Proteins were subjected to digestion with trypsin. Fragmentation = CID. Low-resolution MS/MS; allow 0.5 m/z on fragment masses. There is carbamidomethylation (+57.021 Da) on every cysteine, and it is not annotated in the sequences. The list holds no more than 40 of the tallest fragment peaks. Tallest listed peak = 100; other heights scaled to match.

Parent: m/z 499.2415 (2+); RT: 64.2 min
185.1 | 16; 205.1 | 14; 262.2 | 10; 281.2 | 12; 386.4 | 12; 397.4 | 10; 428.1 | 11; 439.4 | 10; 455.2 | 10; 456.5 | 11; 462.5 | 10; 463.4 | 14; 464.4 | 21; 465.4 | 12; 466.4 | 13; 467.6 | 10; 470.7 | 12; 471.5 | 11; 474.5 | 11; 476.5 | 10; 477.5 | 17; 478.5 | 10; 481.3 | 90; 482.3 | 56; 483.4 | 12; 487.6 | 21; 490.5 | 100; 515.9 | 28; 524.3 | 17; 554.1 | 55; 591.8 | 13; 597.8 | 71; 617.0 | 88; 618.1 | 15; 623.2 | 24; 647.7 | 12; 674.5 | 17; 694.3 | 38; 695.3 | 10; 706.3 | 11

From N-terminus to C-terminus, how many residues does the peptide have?
The peptide has 9 residues.

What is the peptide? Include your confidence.
FGVAVM(+15.99)DSR
Est. probability: 0.99
Alternative assignments: nothing close

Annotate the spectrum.
b2+ (205.1), y2+ (262.2), y7++ (397.4), p-H2O++ (490.5), y4+ (524.3), y5+ (623.2), y6+ (694.3), y6+ iso1 (695.3)

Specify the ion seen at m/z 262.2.
Ion y2+ is the peak at m/z 262.2: the last 2 residues (SR), charge 1+.

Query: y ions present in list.
y2, y4, y5, y6 and y7.

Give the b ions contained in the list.
b2.

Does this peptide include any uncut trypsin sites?
Zero missed sites.